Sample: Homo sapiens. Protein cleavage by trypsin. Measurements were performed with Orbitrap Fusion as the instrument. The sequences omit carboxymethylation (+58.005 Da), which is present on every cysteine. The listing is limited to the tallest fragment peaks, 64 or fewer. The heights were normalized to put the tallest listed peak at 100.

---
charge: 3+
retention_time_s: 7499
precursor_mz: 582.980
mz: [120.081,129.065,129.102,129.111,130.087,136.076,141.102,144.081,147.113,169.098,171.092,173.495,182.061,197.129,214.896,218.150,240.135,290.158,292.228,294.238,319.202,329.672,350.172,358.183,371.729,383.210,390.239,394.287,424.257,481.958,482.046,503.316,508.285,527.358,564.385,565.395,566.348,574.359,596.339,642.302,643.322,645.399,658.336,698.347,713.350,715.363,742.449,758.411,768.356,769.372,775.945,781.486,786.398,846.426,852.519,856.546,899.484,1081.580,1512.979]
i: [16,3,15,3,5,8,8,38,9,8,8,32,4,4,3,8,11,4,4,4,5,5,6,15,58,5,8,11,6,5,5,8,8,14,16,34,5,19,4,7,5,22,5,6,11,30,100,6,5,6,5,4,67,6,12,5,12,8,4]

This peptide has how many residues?
The peptide is 16 residues long.

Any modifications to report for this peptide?
Modified: yes (acetylation on the N-terminus and oxidation on M1).

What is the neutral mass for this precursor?
In daltons, 1745.918, from (m/z − 1.00728) × 3.

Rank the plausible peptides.
(+42.01)-M(+15.99)LWFQGAIPAAIATAK
Est. probability: 98%

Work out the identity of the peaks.
120.08 is Imm-F | 129.10 is y_1-H2O | 130.09 is y_1-NH3 | 147.11 is y_1 | 218.15 is y_2 | 240.14 is internal PAA | 319.20 is y_3 | 371.73 is y_8^2 | 390.24 is y_4 | 424.26 is internal PAAIA | 503.32 is y_5 | 574.36 is y_6 | 645.40 is y_7 | 742.45 is y_8